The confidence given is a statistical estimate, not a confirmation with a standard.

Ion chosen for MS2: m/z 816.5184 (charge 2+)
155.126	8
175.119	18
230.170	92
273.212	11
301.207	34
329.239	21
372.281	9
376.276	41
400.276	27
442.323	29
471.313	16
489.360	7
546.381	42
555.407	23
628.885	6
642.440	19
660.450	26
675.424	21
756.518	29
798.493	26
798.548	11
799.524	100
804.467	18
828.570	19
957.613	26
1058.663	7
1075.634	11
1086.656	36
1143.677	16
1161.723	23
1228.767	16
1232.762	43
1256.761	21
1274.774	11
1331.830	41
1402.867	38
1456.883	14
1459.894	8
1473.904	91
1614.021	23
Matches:
1) [TMT6plex]-AVAK[TMT6plex]EEGLK[TMT6plex], 0.99
Molecular formula: C65[13C]12H133N14[15N]3O20 | Theoretical neutral mass: 1631.0226 Da | Intensity explained: 53% | Bonds covered: 8 of 8 | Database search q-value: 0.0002
Assignments: 230.17: intact tag, 273.21: a1, 301.21: b1, 372.28: a2, 376.28: y1, 400.28: b2, 471.31: b3, 489.36: y2, 546.38: y3, 628.89: b8(2+), 675.42: y4, 804.47: y5, 828.57: b4, 957.61: b5, 1058.66: a6, 1086.66: b6, 1143.68: b7, 1161.72: y6, 1228.77: a8, 1232.76: y7, 1256.76: b8, 1331.83: y8

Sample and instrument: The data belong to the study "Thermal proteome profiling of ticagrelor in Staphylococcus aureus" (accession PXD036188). The sample is from Staphylococcus aureus. Experimental condition: tmt mix: ticagrelor doses and temperatures (2D thermal proteome profiling). Protein cleavage by trypsin. Source instrument: Q Exactive.